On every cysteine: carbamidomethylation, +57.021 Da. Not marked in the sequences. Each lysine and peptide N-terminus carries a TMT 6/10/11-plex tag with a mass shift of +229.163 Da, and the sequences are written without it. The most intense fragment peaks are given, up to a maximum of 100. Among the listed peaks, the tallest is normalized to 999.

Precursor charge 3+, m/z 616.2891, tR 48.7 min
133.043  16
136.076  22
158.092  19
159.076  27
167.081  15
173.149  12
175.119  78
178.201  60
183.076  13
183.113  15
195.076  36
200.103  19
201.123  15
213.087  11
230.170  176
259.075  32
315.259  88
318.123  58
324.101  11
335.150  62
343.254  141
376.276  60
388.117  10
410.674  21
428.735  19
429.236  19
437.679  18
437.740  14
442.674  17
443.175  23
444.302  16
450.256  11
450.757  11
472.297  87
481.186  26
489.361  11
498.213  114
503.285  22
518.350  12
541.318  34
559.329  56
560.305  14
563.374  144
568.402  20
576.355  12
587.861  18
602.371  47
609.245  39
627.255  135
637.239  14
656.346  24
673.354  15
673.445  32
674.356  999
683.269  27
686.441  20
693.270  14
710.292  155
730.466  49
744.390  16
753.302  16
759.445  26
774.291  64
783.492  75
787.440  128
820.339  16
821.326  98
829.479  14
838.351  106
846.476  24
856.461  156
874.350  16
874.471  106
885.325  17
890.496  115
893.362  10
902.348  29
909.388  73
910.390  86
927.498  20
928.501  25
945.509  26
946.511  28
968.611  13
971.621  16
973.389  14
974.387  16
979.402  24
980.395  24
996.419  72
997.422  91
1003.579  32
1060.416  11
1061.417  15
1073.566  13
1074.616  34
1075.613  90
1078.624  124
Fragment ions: y1 +R at 175.119, y2 +C at 335.150, y3 +Y at 498.213, y4 +E at 627.255, y5 +M(ox) at 774.291, y6 +Q at 902.348, y7 +A at 973.389, y8 +S at 1060.416, b1 +L at 343.254, b2 +E at 472.297, b3 +S at 559.329, b4 +D at 674.356, b5 +I at 787.440, b6 +S at 874.471, b7 +A at 945.509, b8 +Q at 1073.566, y1-NH3 at 158.092, y2-NH3 at 318.123, y3-NH3 at 481.186, y4-H2O at 609.245, y5-CH4SO at 710.292, y6-CH4SO at 838.351, y6-NH3 at 885.325, y6-H2O++ at 442.674, y7-CH4SO at 909.388, y8-CH4SO at 996.419, b3-H2O at 541.318, b4-H2O at 656.346, b6-H2O at 856.461, b7-H2O at 927.498, a1 at 315.259, a2 at 444.302, a5 at 759.445, a6 at 846.476, int(SA) at 159.076, int(IS-H2O) at 183.113, int(AQ) at 200.103, int(IS) at 201.123, int(YC) at 324.101, Imm-C(cam) at 133.043, Imm-Y at 136.076, intact tag at 230.170, b7 isotope at 946.511, y7 isotope at 974.387, y8 isotope at 1061.417
Best match: LESDISAQM(ox)EYCR (99%)
Modifications: oxidation on M9
Formula: C73[13C]4H124N19[15N]O28S2
Error: +0.8 ppm
Matched intensity: 65%
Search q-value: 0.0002
Protein's organism: Mus musculus
Measured neutral mass: 1845.845 Da
Stretches of unproven order: none
Another precursor seems to contribute: ICGPSLK/2 at m/z 616.88, with y1 at 376.276, y2 at 489.361, b2 at 503.285, b3 at 560.305, y4 at 673.445, y5 at 730.466, b5 at 744.390, y6 at 890.496

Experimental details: The sample derives from Mus musculus. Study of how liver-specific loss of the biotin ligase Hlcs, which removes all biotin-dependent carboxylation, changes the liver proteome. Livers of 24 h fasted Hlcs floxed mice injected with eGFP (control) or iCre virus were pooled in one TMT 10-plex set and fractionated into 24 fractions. Conditions of this sample: run type: fraction series; material: liver; genotype: Hlcs floxed; time: 24 h fasted; tmt mix: eGFP-injected control and iCre-injected Hlcs liver knockout; fraction: 12. The sample was digested using trypsin. For these measurements the instrument was Orbitrap Fusion Lumos and fragmentation was done by HCD.